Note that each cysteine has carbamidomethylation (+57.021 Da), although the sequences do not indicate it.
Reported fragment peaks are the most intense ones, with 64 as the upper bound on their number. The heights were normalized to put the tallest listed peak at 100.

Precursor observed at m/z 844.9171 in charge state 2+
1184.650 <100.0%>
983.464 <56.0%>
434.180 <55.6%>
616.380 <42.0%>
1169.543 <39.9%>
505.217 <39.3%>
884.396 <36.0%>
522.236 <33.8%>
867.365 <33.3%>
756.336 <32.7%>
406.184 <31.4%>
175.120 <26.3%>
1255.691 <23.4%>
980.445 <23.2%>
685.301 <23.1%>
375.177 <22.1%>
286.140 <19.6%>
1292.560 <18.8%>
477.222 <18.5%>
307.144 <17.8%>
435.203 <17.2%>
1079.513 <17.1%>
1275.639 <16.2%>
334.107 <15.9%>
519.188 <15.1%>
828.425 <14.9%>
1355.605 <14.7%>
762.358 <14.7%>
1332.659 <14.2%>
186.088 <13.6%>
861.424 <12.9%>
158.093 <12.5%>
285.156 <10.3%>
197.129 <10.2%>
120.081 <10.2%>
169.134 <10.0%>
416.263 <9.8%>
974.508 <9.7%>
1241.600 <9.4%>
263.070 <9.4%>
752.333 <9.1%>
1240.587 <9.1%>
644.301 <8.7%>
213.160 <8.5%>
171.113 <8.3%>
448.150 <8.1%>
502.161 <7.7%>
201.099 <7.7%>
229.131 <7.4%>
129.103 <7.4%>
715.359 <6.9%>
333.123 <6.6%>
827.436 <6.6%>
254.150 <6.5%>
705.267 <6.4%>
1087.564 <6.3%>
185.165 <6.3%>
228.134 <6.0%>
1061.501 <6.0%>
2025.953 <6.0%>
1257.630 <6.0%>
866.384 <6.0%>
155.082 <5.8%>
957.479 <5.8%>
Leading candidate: VADAGPVVIDNSSAW(diox)R, probability 85%
PTMs: dioxidation on W15
Elemental formula: C72H113N21O26
Monoisotopic mass: 1687.8166 Da
Protein's organism: Streptomyces rimosus
Ions assigned: 175.120 y1, 752.333 y6, 867.365 y7, 980.445 y8, 1079.513 y9, 1275.639 y11, 1332.659 y12, 171.113 b2, 286.140 b3, 158.093 y1-NH3, 375.177 y2-H2O, 1061.501 y9-H2O, 1257.630 y11-H2O

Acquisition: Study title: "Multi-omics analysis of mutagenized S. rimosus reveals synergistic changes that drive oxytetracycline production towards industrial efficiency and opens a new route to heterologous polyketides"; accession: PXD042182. Sample origin: Streptomyces rimosus subsp. rimosus. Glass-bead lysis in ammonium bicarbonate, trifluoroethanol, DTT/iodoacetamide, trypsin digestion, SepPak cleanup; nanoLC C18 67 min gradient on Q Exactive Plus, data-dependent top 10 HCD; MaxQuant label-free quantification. Conditions of this sample: material: cells. Digestion enzyme: trypsin. Charge deconvolution was applied to those fragments whose charge was readable.